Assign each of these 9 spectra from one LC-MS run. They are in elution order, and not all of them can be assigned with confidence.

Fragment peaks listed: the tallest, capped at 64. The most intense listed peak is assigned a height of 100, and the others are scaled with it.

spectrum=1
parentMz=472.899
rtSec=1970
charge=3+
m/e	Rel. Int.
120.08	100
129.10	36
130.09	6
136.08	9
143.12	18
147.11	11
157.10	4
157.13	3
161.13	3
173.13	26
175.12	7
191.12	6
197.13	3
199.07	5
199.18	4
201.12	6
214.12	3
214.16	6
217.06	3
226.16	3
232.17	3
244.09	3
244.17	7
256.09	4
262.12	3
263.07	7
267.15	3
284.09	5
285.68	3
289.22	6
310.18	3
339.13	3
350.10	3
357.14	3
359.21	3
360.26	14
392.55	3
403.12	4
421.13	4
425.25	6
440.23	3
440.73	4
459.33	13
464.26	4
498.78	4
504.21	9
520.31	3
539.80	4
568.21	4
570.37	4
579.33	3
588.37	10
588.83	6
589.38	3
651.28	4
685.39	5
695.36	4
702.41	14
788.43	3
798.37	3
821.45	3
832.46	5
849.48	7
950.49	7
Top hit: M(ox)DSAFFNEVAK(me)K
Est. probability: 90%
Modified residues: oxidation on M1 and methylation on K11 | Intensity explained: 62% | Observed mass: 1415.675 Da | Residues whose order the peaks leave open: M1-D2
Fragment matches: 147.11 y1 +K, 289.22 y2 +K(me), 360.26 y3 +A, 459.33 y4 +V, 588.37 y5 +E, 702.41 y6 +N, 849.48 y7 +F, 425.25 y7^2, 498.78 y8^2 +F, 263.07 b2 +M(ox)D, 350.10 b3 +S, 421.13 b4 +A, 568.21 b5 +F, 129.10 y1-H2O, 130.09 y1-NH3, 570.37 y5-H2O, 285.68 y5-H2O^2, 685.39 y6-NH3, 832.46 y7-NH3, 199.07 b2-CH4SO, 357.14 b4-CH4SO, 403.12 b4-H2O, 504.21 b5-CH4SO, 651.28 b6-CH4SO, 214.16 internal AK(me), 244.09 internal NE, 262.12 internal FN, 120.08 immonium F

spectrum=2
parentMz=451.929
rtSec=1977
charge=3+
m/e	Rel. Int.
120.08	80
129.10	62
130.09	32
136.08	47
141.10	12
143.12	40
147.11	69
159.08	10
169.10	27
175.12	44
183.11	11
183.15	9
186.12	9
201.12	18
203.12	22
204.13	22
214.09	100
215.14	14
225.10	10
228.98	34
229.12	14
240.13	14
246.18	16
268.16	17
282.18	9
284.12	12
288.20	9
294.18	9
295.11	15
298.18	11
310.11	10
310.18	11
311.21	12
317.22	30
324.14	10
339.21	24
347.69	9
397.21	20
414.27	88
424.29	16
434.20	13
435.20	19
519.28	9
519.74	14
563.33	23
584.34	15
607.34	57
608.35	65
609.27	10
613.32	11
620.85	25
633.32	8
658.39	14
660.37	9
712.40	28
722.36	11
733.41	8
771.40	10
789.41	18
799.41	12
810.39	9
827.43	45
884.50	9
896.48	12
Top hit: IDVK(me)NLQDPAVK
Est. probability: 80%
Alternative assignments: something unlisted (confidence 20%)
Observed mass: 1352.765 Da
Fragment matches: 147.11 y1 +K, 246.18 y2 +V, 317.22 y3 +A, 414.27 y4 +P, 884.50 y8, 563.33 y10^2 +VK(me), 620.85 y11^2 +D, 229.12 b2 +ID, 584.34 b5 +VK(me)N, 519.28 b9^2, 129.10 y1-H2O, 130.09 y1-NH3, 310.18 b3-H2O, 201.12 a2, 268.16 internal PAV, 284.12 internal DPA

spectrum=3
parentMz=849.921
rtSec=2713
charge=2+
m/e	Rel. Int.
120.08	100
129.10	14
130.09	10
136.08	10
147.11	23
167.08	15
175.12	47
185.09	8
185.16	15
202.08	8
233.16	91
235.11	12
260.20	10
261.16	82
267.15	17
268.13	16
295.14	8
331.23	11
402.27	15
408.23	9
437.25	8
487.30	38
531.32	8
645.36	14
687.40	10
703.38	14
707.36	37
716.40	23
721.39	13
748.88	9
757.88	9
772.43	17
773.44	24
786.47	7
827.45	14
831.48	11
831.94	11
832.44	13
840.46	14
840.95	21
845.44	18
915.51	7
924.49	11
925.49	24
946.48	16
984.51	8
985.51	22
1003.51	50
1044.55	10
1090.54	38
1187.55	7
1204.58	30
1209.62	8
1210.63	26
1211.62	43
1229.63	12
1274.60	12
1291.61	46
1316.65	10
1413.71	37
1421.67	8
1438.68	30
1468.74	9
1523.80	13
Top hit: PSTPSGQEEVHLYVR
Est. probability: 90%
Modified residues: none | Intensity explained: 22% | Observed mass: 1697.827 Da | Peptide ends: one end was not made by the enzyme | Residues whose order the peaks leave open: P1-S2, G6-Q7, H11-L12, Y13-V14
Fragment matches: 175.12 y1 +R, 437.25 y3 +YV, 687.40 y5 +HL, 786.47 y6 +V, 915.51 y7 +E, 1044.55 y8 +E, 1229.63 y10 +GQ, 1316.65 y11 +S, 1413.71 y12 +P, 707.36 y12^2, 757.88 y13^2 +T, 185.09 b2 +PS, 1211.62 y10-H2O, 748.88 y13-H2O^2, 167.08 b2-H2O, 268.13 b3-H2O, 136.08 immonium Y

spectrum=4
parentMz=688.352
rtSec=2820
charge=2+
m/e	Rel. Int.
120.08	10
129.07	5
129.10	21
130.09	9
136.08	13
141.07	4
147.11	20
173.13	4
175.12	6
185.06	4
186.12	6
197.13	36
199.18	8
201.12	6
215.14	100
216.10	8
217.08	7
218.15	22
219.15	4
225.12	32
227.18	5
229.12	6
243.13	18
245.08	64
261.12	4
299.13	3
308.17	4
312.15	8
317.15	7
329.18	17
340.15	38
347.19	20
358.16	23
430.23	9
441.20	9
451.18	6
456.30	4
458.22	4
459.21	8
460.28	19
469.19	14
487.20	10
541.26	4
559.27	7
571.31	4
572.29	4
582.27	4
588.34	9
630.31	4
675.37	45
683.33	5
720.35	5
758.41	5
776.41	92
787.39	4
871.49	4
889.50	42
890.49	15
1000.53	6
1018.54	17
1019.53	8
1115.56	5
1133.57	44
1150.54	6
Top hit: none found
Observed mass: 1374.689 Da

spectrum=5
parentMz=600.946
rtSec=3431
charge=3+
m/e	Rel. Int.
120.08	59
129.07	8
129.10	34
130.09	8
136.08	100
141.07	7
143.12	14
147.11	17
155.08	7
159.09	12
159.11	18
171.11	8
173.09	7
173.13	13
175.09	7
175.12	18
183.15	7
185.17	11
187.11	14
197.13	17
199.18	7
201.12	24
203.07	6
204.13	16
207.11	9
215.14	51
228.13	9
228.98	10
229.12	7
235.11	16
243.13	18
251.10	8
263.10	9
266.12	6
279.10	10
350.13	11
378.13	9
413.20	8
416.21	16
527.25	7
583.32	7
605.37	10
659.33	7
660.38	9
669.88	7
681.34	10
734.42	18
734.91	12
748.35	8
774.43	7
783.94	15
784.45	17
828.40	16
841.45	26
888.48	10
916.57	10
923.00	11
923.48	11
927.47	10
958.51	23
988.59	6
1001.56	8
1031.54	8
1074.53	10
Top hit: VSDFDYFVFHQPN(deam)GK
Est. probability: 98%
Modified residues: deamidation on N13 | Intensity explained: 39% | Observed mass: 1799.816 Da | Residues whose order the peaks leave open: V1-S2, D3-Y6, H10-Q11, P12-N13
Fragment matches: 147.11 y1 +K, 204.13 y2 +G, 416.21 y4 +PN(deam), 681.34 y6 +HQ, 828.40 y7 +F, 927.47 y8 +V, 1074.53 y9 +F, 187.11 b2 +VS, 129.10 y1-H2O, 130.09 y1-NH3, 527.25 y5-NH3, 159.11 a2, 350.13 internal SDF, 413.20 internal FHQ, 120.08 immonium F, 136.08 immonium Y

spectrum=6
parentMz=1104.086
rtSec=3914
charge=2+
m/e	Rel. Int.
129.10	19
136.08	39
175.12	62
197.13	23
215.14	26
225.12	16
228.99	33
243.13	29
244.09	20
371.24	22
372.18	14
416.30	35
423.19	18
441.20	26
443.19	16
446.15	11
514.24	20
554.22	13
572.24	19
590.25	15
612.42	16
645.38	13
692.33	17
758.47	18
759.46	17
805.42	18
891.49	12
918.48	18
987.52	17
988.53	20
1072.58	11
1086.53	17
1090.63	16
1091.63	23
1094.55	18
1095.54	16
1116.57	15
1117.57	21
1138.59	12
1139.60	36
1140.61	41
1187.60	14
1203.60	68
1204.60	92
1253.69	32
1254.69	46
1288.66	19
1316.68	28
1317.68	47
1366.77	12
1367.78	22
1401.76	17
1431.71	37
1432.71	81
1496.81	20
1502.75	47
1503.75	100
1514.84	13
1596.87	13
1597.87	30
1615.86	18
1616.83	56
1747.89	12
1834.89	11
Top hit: KGDEYVIITDGSNLEGVLGVK at M+1
Est. probability: 55%
Alternative assignments: something unlisted (confidence 45%)
Observed mass: 2206.157 Da (M+1 peak)
Fragment matches: 1072.58 y11, 1288.66 y13 +TD, 1401.76 y14 +I, 1514.84 y15 +I, 692.33 b6, 805.42 b7 +I, 918.48 b8 +I, 129.10 y1-H2O, 1496.81 y15-H2O, 1596.87 y16-NH3, 1116.57 b10-H2O, 136.08 immonium Y, 1117.57 b10-H2O+i, 1597.87 y16-NH3+i

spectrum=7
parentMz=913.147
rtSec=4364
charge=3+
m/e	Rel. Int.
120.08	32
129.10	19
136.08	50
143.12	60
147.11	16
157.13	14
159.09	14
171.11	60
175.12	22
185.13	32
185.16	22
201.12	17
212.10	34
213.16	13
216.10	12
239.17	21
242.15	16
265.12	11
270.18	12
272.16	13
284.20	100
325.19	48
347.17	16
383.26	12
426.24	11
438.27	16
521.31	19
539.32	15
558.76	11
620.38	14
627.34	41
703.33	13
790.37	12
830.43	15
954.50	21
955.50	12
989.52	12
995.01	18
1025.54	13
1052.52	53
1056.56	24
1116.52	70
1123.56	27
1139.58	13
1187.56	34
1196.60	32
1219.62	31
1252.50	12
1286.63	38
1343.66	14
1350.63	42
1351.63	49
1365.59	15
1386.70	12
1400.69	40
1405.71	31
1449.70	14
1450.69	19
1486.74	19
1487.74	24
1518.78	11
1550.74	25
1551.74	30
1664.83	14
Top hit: GLLVTYTPNLLTVYAPTQSPHFM(ox)R at M+2
Est. probability: 75%
Alternative assignments: GLLVTYTPNLLTVYAPTQSPH(ox)FMR at M+2 (confidence 5%); GLLVTYTPN(deam)LLTVYAPTQSPHFM(ox)R at M+1 (confidence 5%); something unlisted (confidence 15%)
Observed mass: 2736.419 Da (M+2 peak)
Fragment matches, assuming the first: 175.12 y1 +R, 790.37 y6, 1116.52 y9 +PTQ, 558.76 y9^2, 1187.56 y10 +A, 1350.63 y11 +Y, 1449.70 y12 +V, 1550.74 y13 +T, 171.11 b2 +GL, 284.20 b3 +L, 383.26 b4 +V, 1052.52 y9-CH4SO, 1123.56 y10-CH4SO, 1286.63 y11-CH4SO, 1486.74 y13-CH4SO, 143.12 a2, 325.19 internal PNL, 426.24 internal TPNL, 438.27 internal PNLL, 539.32 internal PNLLT, 120.08 immonium F, 136.08 immonium Y, 1351.63 y11+i, 1450.69 y12+i, 1487.74 y13-CH4SO+i, 1551.74 y13+i

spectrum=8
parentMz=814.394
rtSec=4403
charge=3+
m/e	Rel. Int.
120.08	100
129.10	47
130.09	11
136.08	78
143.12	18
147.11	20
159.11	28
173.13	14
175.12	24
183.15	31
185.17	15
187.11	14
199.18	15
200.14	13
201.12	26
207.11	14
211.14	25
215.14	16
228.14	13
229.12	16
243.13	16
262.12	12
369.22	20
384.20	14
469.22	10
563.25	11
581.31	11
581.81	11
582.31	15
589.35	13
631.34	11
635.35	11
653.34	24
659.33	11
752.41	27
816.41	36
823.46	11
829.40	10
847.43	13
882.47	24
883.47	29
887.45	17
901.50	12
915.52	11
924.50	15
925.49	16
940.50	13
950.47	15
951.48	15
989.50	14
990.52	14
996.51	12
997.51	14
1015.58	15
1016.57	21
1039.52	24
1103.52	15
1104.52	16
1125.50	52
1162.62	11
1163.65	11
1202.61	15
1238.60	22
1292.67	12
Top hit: FVHFGATSYDIVDTAYALM(ox)FR at M+1
Est. probability: 99%
Modified residues: oxidation on M19 | Intensity explained: 41% | Observed mass: 2440.160 Da (M+1 peak) | Residues whose order the peaks leave open: F1-H3, F4-A6, T7-D10, D13-T14, M19-F20
Fragment matches: 175.12 y1 +R, 469.22 y3 +M(ox)F, 582.31 y4 +L, 653.34 y5 +A, 816.41 y6 +Y, 887.45 y7 +A, 1103.52 y9 +DT, 384.20 b3 +FVH, 659.33 b6 +FGA, 1125.50 b10, 563.25 b10^2, 1238.60 b11 +I, 752.41 y6-CH4SO, 924.50 y8-CH4SO, 1039.52 y9-CH4SO, 829.40 b8-H2O, 120.08 immonium F, 136.08 immonium Y, 1104.52 y9+i

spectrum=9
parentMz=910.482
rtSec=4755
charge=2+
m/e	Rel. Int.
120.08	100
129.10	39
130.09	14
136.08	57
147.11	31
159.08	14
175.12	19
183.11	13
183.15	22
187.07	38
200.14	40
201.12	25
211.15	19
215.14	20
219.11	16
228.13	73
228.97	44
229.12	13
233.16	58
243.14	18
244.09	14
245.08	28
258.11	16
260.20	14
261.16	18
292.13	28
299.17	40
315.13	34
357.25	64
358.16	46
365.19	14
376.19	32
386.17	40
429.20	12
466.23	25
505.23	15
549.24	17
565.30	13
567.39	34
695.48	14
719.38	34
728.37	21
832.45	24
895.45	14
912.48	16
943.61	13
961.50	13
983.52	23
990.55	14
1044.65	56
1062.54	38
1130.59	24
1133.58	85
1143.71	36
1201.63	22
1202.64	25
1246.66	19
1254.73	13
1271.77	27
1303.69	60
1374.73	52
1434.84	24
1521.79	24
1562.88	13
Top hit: FLDELAFAAIYVTMSK at M+1
Est. probability: 90%
Modified residues: none | Intensity explained: 33% | Observed mass: 1818.949 Da (M+1 peak) | Residues whose order the peaks leave open: F1-L2, A9-I10, M14-S15
Fragment matches: 147.11 y1 +K, 365.19 y3 +MS, 466.23 y4 +T, 565.30 y5 +V, 728.37 y6 +Y, 912.48 y8 +AI, 983.52 y9 +A, 1130.59 y10 +F, 1201.63 y11 +A, 261.16 b2 +FL, 376.19 b3 +D, 505.23 b4 +E, 129.10 y1-H2O, 130.09 y1-NH3, 895.45 y8-NH3, 233.16 a2, 358.16 internal LDE, 429.20 internal DELA, 120.08 immonium F, 136.08 immonium Y, 1202.64 y11+i

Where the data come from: Experimental condition: organism: Metallosphaera javensis and Candidatus Micrarchaeota ARM-1; material: whole cells; treatment: co-culture with symbiont ARM-1. The protease here was trypsin. MS/MS on Orbitrap Exploris 480, fragmentation by HCD.